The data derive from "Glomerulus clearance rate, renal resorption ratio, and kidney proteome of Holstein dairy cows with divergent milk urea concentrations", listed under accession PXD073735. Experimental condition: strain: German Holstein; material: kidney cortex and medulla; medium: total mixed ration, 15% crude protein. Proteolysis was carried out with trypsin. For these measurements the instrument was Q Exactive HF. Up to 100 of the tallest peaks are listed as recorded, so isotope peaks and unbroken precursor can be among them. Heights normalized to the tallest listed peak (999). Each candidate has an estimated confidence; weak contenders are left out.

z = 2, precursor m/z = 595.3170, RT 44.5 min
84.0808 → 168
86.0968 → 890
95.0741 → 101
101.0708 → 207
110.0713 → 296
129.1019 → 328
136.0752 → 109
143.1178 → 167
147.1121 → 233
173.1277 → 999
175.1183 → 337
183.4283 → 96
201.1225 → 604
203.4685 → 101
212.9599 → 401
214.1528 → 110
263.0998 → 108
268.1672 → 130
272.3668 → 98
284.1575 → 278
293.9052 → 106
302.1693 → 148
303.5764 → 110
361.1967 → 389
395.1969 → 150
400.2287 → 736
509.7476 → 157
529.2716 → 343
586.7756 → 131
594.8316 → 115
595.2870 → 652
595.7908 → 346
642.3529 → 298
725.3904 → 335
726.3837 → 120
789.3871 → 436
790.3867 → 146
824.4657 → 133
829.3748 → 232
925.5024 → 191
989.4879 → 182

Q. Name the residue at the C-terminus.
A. R (arginine).

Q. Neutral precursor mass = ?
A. First m/z − 1.00728, then × 2: 1188.619 Da.

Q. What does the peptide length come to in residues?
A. 11 residues.

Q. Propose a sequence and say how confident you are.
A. TVTVM[Oxidation]LEPAGR (0.99)

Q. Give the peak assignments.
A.
- 173.1277: a2
- 86.0968: Imm-L/I
- 400.2287: y4
- 201.1225: b2
- 789.3871: y7
- 529.2716: y5
- 175.1183: y1
- 725.3904: y7-CH4SO
- 642.3529: y6
- 284.1575: b3-H2O
- 925.5024: y9-CH4SO
- 395.1969: y7++
- 302.1693: b3
- 790.3867: y7 iso1